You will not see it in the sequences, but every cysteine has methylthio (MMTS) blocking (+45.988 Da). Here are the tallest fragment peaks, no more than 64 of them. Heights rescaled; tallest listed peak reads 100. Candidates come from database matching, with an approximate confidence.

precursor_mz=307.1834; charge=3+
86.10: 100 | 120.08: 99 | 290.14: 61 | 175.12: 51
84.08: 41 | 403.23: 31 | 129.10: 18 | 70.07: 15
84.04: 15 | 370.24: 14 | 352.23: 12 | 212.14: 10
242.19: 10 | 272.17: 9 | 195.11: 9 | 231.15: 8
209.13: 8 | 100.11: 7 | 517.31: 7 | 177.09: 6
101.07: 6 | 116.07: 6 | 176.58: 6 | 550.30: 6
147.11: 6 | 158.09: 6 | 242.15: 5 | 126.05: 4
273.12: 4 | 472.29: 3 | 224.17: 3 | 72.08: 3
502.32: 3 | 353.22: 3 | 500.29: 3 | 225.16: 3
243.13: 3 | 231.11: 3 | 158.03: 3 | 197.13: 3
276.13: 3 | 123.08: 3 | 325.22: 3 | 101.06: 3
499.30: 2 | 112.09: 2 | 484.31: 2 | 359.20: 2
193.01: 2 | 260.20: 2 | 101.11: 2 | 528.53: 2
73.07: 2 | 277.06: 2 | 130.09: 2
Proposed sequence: KLQFLDR [0.99]
Modifications: none
Elemental formula: C42H70N12O11
Share of listed intensity explained: 76%
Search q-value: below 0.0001
From protein: RNA-binding protein NAB6 (NAB6, Q03735)
Organism: Saccharomyces cerevisiae
Explained peaks:
Imm-Q-NH3 84.04
Imm-K-NH3 84.08
Imm-L/I 86.10
Imm-Q 101.07
a1 101.11
Imm-R-NH3 112.09
Imm-F 120.08
y1-NH3 158.09
y1 175.12
b2-H2O 224.17
b2-NH3 225.16
int. LQ 242.15
b2 242.19
y2-NH3 273.12
int. QF 276.13
y2 290.14
b3-H2O 352.23
b3-NH3 353.22
b3 370.24
y3 403.23
b4-H2O 499.30
b4-NH3 500.29
b4 517.31
y4 550.30

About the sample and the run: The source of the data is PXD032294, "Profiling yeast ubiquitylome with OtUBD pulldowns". The specimen is from Saccharomyces cerevisiae. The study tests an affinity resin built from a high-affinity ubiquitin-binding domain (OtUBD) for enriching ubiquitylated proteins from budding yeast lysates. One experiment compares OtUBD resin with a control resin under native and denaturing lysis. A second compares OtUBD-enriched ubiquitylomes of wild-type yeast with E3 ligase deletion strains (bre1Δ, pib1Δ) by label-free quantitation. The sample: material: whole cell lysate, affinity pulldown eluate; medium: YPD; time: mid-exponential phase. The sample was digested using trypsin. Which instrument? Q Exactive.